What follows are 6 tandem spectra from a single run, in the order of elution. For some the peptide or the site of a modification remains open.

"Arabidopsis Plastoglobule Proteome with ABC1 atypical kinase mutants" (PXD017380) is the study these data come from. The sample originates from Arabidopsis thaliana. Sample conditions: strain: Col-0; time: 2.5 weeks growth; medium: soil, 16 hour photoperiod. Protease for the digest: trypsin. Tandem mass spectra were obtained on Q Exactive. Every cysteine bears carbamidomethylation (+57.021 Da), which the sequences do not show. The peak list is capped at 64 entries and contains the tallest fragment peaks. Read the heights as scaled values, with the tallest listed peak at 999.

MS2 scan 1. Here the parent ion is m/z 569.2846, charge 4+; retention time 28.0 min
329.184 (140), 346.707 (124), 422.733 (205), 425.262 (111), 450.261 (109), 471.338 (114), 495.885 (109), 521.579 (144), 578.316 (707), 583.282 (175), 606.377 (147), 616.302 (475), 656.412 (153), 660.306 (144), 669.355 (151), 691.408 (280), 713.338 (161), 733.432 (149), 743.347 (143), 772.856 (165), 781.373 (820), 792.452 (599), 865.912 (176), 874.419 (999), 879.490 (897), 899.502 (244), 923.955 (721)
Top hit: AGADIVSVHCEQQSTIH[Oxidation]LHR [0.35]
Neutral mass: 2273.109 Da
Fragment ions: [(425.262, "y3"), (578.316, "y4"), (583.282, "y14^3"), (616.302, "y15^3"), (691.408, "y5"), (772.856, "y12-17^2"), (781.373, "y12^2"), (792.452, "y6"), (865.912, "y14-17^2"), (874.419, "y14^2"), (879.490, "y7"), (923.955, "y15^2")]

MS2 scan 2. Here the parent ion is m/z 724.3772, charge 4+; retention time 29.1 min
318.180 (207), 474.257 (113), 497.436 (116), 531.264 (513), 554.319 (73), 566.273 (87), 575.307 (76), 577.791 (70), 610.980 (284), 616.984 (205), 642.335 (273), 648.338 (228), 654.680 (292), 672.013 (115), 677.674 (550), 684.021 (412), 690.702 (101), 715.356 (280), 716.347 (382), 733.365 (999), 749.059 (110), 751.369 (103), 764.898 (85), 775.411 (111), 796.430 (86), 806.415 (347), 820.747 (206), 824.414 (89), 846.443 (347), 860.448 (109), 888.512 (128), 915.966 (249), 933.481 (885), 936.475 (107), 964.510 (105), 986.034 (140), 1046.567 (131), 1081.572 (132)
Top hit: no peptide assigned
Neutral mass: 2893.480 Da

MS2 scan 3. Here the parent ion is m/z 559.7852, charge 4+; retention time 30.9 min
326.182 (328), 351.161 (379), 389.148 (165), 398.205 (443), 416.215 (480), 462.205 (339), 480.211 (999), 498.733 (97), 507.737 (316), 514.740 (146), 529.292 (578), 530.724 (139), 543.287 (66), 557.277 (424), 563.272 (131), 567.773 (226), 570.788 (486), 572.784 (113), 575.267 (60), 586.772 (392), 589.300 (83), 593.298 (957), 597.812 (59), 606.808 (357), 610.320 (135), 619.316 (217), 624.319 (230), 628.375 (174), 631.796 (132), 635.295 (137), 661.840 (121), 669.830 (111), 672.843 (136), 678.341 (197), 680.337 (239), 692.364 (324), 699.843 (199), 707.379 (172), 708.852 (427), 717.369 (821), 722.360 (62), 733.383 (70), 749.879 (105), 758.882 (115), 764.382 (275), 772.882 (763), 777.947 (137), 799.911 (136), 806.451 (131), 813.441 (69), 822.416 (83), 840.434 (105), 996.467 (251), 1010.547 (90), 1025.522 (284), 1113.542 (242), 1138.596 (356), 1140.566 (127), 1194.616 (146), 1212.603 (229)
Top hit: TSW[Dioxidation]LDNKHVVFGQVIEGM[Oxidation]K [0.40]
Neutral mass: 2235.112 Da
Fragment ions: [(389.148, "b3-18"), (416.215, "y4-64"), (462.205, "y4-18"), (480.211, "y4"), (498.733, "b8-18^2"), (507.737, "b8^2"), (557.277, "b9^2"), (593.298, "y5"), (606.808, "b10^2"), (680.337, "b11^2"), (692.364, "y6"), (699.843, "b12-18^2"), (708.852, "b12^2"), (772.882, "b13^2"), (822.416, "b14^2"), (996.467, "b8-18"), (1113.542, "b9"), (1212.603, "b10")]

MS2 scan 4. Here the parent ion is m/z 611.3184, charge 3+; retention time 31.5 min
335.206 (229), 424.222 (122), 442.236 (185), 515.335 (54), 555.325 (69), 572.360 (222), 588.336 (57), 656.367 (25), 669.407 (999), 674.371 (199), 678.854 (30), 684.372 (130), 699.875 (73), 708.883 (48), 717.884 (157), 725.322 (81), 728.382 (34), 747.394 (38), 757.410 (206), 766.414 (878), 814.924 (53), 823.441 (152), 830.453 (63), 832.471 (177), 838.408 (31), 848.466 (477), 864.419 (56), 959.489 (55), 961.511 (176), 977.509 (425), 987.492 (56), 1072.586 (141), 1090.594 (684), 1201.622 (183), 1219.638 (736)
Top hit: unknown
Neutral mass: 1830.933 Da

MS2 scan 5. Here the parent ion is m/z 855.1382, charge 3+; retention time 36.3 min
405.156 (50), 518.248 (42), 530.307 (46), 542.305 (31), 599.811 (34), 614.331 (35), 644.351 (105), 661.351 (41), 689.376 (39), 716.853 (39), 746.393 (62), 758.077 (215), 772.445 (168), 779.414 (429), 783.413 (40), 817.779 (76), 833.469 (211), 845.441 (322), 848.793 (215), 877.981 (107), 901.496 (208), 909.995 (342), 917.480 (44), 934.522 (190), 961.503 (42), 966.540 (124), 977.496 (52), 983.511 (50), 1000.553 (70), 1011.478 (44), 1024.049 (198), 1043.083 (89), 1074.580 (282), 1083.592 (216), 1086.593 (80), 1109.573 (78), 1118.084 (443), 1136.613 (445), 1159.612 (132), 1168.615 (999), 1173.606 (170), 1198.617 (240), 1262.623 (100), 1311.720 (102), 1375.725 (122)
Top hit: LLTSTDIKTTLLDM[Oxidation]VEKNQINR isolated at M+1 [0.99]
Theoretical neutral mass: 2561.3735 Da
Matched intensity: 70%
Bonds covered: 12 of 21
Neutral mass: 2562.393 Da (M+1 peak)
Fragment ions: [(530.307, "y4"), (644.351, "y5"), (772.445, "y6"), (779.414, "y20^3"), (833.469, "prec-64^3"), (848.793, "prec-18^3"), (901.496, "y7"), (909.995, "y15^2"), (966.540, "y16^2"), (1000.553, "y8"), (1024.049, "y17^2"), (1074.580, "y18^2"), (1083.592, "y9-64"), (1109.573, "y19-17^2"), (1118.084, "y19^2"), (1136.613, "y20-64^2"), (1159.612, "y20-18^2"), (1168.615, "y20^2"), (1198.617, "y10-64"), (1262.623, "y10")]

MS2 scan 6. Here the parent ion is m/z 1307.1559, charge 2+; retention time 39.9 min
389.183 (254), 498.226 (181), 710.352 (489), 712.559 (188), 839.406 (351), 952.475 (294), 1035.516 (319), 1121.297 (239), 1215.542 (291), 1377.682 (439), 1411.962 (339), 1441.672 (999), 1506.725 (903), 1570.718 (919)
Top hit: ILTGLTDSQLENLDM[Oxidation]IEGSEYVR isolated at M+1 [0.60]
Neutral mass: 2612.297 Da (M+1 peak)
Fragment ions: [(710.352, "y6"), (952.475, "y8"), (1035.516, "y9-64"), (1377.682, "y12-64"), (1441.672, "y12"), (1506.725, "y13-64"), (1570.718, "y13")]